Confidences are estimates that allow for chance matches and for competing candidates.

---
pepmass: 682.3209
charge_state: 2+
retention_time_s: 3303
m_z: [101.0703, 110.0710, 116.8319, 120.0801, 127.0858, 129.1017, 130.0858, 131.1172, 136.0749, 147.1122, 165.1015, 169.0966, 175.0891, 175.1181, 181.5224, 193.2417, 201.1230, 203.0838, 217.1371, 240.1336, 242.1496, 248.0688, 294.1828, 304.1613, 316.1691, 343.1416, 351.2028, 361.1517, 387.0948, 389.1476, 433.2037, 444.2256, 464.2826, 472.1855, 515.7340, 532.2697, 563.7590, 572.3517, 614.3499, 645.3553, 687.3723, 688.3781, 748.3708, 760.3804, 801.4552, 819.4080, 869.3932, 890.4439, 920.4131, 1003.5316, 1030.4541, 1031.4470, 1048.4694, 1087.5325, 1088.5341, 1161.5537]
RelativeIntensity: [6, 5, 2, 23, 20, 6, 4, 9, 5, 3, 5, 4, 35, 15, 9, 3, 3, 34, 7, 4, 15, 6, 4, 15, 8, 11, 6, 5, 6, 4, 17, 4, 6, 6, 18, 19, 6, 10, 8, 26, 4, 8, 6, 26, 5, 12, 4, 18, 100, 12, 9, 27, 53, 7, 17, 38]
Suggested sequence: AMLQC(cam)DLVEER (near certain, 99%)
Formula: C55H94N16O20S2; Theoretical neutral mass: 1362.6272 Da; Precursor mass error: +0.1 ppm; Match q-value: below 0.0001; Protein match: SPRY domain-containing protein (TGME49_293060, A0A125YSA5); Organism: Toxoplasma gondii
Fragment annotation:
920.4131	y7
1048.4694	y8
1161.5537	y9
175.0891	a2
203.0838	b2
1031.4470	y8-NH3
760.3804	y6
645.3553	y5
532.2697	y4
515.7340	y8-H2O 2+
433.2037	y3
242.1496	internal LQ
304.1613	y2
175.1181	y1
1030.4541	y8-H2O
316.1691	b3
101.0703	immonium Q
444.2256	b4
389.1476	internal C(cam)DL

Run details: Species: Toxoplasma gondii ME49. Sample details: strain: ME49; extract: in-gel tryptic digest. Enzyme: trypsin. The instrument was Orbitrap Eclipse.